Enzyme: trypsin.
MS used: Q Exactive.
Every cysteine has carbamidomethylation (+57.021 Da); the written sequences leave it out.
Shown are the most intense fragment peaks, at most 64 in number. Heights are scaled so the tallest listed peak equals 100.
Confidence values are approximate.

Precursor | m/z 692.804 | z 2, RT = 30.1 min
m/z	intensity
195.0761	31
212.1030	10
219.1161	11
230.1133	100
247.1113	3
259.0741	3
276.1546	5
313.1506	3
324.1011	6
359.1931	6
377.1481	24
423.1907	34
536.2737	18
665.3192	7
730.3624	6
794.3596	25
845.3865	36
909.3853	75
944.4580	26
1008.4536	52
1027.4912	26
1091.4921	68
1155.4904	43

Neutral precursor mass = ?
1383.593 Da; that is (m/z − 1.00728) times 2.

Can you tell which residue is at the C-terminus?
K, lysine.

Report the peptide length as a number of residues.
Number of residues: 11.

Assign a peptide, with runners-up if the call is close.
1) TQM[+15.9949]VDEEIM[+15.9949]EK (confidence 99%)

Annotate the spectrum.
230.1133 = b2, 909.3853 = y7, 1091.4921 = y9-CH4SO, 1008.4536 = y8, 1155.4904 = y9, 845.3865 = y7-CH4SO, 423.1907 = y3, 944.4580 = y8-CH4SO, 794.3596 = y6, 377.1481 = b3, 536.2737 = y4, 219.1161 = M[+15.9949]V-CO internal, 212.1030 = b2-H2O, 665.3192 = y5, 359.1931 = y3-CH4SO, 730.3624 = y6-CH4SO, 276.1546 = y2, 247.1113 = M[+15.9949]V internal, 313.1506 = b3-CH4SO

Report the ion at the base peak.
Assignment for m/z 230.1133: b2, i.e. the first 2 residues (TQ), charge 1+.

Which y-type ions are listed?
y2, y3, y4, y5, y6, y7, y8 and y9.